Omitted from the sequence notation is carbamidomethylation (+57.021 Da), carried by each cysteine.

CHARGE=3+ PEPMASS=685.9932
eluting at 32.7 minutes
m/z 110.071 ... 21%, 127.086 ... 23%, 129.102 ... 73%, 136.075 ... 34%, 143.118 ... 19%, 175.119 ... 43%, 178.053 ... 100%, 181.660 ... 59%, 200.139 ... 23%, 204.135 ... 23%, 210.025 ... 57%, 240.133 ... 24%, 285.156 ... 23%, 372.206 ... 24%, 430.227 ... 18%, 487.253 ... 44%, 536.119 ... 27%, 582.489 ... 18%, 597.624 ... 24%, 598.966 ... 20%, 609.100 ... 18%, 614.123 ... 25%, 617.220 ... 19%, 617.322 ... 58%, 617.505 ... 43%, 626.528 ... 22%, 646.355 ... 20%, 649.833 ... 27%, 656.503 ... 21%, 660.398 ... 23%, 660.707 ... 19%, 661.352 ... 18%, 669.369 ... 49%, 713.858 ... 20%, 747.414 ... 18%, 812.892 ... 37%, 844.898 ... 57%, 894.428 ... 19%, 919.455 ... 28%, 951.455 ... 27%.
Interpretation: GPNVDM[Oxidation]SRPDIEIEGPEGK
Assignment confidence: 0.90
Formula: C85H138N24O33S
Backbone bonds with an ion: 7 of 18
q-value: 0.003
From protein: AHNAK nucleoprotein (Ahnak, E9Q616)
Taxon: Mus musculus
Fragment assignments: y2 +GK at 204.135; y4 +PE at 430.227; y5 +G at 487.253; y13(2+) at 713.858; y15(2+) +DM[Oxidation] at 844.898; y16(2+) +V at 894.428; y17(2+) +N at 951.455; y1-H2O at 129.102; y12-H2O(2+) at 661.352; y15-CH4SO(2+) at 812.892; y17-CH4SO(2+) at 919.455; a2 at 127.086

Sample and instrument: The sample was obtained from Mus musculus. The sample: material: keratinocytes; genotype: Cre-inducible TurboID-MAP3K1 transgenic. Peptides were generated by digestion with trypsin. The mass spectrometer used was Orbitrap Eclipse, with HCD as the fragmentation method.